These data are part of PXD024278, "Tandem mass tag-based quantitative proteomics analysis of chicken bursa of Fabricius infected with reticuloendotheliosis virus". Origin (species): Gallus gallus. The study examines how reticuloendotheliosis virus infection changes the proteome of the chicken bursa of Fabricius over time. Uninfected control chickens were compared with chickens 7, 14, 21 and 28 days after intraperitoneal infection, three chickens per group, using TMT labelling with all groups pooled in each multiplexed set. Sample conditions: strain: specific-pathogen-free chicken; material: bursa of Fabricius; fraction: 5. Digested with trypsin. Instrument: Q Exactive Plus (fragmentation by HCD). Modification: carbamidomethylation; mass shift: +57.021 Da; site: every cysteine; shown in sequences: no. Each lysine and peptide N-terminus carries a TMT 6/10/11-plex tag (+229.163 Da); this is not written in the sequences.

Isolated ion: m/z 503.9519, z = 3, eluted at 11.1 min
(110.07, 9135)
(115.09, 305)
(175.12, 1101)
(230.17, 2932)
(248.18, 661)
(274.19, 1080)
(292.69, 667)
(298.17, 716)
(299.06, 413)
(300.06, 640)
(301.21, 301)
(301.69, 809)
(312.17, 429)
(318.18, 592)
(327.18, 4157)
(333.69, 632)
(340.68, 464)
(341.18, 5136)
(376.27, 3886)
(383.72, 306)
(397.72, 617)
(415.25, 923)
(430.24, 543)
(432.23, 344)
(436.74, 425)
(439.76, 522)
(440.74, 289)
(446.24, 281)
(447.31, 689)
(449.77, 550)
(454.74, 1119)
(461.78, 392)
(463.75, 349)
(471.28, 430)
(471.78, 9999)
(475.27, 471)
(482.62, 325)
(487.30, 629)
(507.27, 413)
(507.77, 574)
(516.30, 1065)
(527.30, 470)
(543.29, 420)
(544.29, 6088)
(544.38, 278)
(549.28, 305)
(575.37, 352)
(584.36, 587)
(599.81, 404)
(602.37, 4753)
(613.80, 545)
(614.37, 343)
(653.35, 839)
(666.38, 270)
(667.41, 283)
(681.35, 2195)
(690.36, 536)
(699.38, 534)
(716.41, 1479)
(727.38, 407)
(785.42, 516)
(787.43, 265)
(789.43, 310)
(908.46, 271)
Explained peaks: y1 at 376.27, y3 at 602.37, y3++ at 301.69, y4 at 716.41, b1 at 301.21, b2 at 415.25, b3 at 544.29, b4 at 681.35, b4++ at 341.18, b5++ at 397.72, b6++ at 454.74, y2-H2O at 487.30, y3-H2O at 584.36, y4-NH3 at 699.38, a3 at 516.30, a4 at 653.35, immonium H at 110.07, whole tag at 230.17
Ranking:
- ANEHLNPEK, probability 0.99
Formula: C60[13C]8H110N16[15N]2O20
Share of listed intensity explained: 55%
Bonds covered: 7 of 8
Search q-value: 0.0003
Protein match: Probable JmjC domain-containing histone demethylation protein 2C (JMJD1C, A0A8V0Y632)
Location: 575-583
Organism: Gallus gallus
Order not fixed by the main ion series: P7-E8